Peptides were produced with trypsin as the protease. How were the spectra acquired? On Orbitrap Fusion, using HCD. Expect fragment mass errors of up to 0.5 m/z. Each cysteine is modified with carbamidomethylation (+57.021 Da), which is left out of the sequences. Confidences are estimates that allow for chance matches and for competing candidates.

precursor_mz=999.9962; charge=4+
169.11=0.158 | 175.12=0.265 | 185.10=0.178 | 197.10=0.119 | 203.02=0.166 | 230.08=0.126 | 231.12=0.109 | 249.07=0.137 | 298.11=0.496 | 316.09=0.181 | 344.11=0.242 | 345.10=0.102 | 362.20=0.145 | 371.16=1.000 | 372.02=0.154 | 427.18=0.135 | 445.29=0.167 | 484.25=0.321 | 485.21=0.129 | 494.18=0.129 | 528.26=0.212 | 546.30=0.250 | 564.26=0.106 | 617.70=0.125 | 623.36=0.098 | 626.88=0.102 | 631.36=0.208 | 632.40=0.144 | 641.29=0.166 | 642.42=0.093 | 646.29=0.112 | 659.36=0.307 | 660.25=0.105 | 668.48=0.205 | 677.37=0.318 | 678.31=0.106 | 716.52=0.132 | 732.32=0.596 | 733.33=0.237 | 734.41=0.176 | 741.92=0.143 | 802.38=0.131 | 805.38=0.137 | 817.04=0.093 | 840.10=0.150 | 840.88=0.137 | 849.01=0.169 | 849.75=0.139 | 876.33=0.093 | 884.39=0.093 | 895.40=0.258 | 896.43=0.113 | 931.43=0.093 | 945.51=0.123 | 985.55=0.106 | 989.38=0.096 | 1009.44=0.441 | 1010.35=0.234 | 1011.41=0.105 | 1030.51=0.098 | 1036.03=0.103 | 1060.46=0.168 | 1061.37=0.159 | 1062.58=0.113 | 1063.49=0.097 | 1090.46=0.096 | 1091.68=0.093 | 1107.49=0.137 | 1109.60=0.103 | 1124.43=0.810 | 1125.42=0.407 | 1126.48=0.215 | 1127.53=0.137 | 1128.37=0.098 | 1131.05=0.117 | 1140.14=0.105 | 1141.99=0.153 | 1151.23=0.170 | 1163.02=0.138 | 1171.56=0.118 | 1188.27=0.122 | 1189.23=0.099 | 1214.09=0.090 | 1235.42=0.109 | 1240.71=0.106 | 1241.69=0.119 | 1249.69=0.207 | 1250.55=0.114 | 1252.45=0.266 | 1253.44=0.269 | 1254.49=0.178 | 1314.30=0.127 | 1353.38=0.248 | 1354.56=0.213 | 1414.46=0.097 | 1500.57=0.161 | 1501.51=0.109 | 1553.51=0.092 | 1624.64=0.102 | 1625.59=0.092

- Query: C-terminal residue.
  Arginine, written R.

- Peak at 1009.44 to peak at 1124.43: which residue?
  Gap 114.99: aspartate (D), residue mass 115.03.

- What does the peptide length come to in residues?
  36 residues.

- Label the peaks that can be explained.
  371.16 y3; 484.25 y4; 631.36 y5; 732.32 y6; 895.40 y7; 1009.44 y8; 1124.43 y9; 1252.45 y10; 626.88 y10++; 1500.57 y12; 849.01 y14++; 884.39 y15++; 1171.56 y20++; 1249.69 y22++; 1414.46 y25++; 1553.51 y27++; 203.02 b2; 316.09 b3; 564.26 b5; 1151.23 b22++; 298.11 b3-H2O; 659.36 b6-H2O; 989.38 b10-H2O; 1141.99 b22-H2O++; 175.12 y1 or a2; 677.37 b6 or y11++; 372.02 y3 isotope; 485.21 y4 isotope; 660.25 b6-H2O isotope; 733.33 y6 isotope; 896.43 y7 isotope; 1010.35 y8 isotope; 1125.42 y9 isotope; 1501.51 y12 isotope

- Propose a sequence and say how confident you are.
  * TTIFTLGSADYTVEGVAM(ox)KLDAPVFTQDNYTM(ox)LPVR: 99%

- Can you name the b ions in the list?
  b2, b3, b5 and b22.

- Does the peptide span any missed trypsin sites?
  Yes, 1; the enzyme did not cut after K19.